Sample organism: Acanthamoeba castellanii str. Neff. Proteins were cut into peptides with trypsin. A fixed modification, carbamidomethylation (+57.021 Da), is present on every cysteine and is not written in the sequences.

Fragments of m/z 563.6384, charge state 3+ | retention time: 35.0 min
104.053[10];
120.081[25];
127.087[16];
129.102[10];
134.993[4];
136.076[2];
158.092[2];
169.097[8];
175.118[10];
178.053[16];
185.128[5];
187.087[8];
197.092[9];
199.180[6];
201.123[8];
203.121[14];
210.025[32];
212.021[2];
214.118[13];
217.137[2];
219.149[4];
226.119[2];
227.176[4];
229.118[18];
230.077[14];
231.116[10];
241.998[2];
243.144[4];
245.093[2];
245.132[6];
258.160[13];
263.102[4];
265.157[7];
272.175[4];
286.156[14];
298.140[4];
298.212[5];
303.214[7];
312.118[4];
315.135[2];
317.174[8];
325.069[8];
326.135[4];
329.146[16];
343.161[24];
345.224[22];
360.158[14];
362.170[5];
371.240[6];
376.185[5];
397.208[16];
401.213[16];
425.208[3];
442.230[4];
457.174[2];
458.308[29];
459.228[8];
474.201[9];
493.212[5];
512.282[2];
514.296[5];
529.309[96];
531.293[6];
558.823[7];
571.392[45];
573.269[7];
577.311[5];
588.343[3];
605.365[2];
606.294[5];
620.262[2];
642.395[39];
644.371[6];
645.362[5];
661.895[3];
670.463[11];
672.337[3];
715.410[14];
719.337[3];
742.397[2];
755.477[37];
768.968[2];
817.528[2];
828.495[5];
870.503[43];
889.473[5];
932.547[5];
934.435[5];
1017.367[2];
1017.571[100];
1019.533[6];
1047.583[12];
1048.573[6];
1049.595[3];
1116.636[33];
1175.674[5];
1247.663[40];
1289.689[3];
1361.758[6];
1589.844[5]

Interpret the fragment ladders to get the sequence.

Precursor at m/z 563.6384 and 3+, hence neutral mass 1687.893 Da.

y ladder, starting at 19.018 for water plus a proton, read from the C-terminus:
y2 303.214: +284.196 = maybe K + R; order not shown
y4 529.309: +226.095 = maybe E + P; order not shown
y5 642.395: +113.086 = L/I
y6 755.477: +113.082 = L/I
y7 870.503: +115.026 = D
y8 1017.571: +147.068 = F
y9 1116.636: +99.065 = V
y? 1589.844: +473.208 = a gap of unknown composition
Going from the last y ion to the whole peptide (MH+): 99.06 = V

b series read N-terminus first; origin at a proton (1.007):
b2 214.118: +213.111 = maybe G + R, or N + V; order not shown
b3 329.146: +115.028 = tentatively D
b4 442.230: +113.084 = L/I
b5 573.269: +131.039 = M
b6 672.337: +99.068 = V
b8 934.435: +262.098 = maybe D + F, or M + M; order not shown

From b 214.118, y 1589.844 and the neutral mass: 114.05 = N

What the steps support is VN{115.028}LMVFDLL{226.095}{284.196}; they leave the rest open. Each L may be isoleucine.

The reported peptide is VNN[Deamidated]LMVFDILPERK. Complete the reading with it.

- N[Deamidated]: calculated 115.027, observed 115.028
- PE: calculated 226.095, observed 226.095
- RK: calculated 284.196, observed 284.196
Peptide mass: 1687.897 Da (calculated).

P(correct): 98%
Annotation: 303.214 y2; 529.309 y4; 265.157 y4 2+; 642.395 y5; 755.477 y6; 870.503 y7; 1017.571 y8; 1116.636 y9; 558.823 y9 2+; 1589.844 y13; 214.118 b2; 329.146 b3; 442.230 b4; 573.269 b5; 672.337 b6; 934.435 b8; 129.102 y1-H2O; 512.282 y4-NH3; 197.092 b2-NH3; 312.118 b3-NH3; 199.180 internal-IL-CO; 201.123 internal-N[Deamidated]L-CO; 203.121 internal-MV-CO; 217.137 internal-LM-CO; 227.176 internal-IL; 229.118 internal-N[Deamidated]L; 230.077 internal-NN[Deamidated]; 231.116 internal-MV; 245.132 internal-LM; 263.102 internal-FD; 343.161 internal-NN[Deamidated]L; 360.158 internal-N[Deamidated]LM; 362.170 internal-VFD; 376.185 internal-FDI; 459.228 internal-N[Deamidated]LMV; 474.201 internal-NN[Deamidated]LM; 493.212 internal-MVFD; 104.053 immonium M; 120.081 immonium F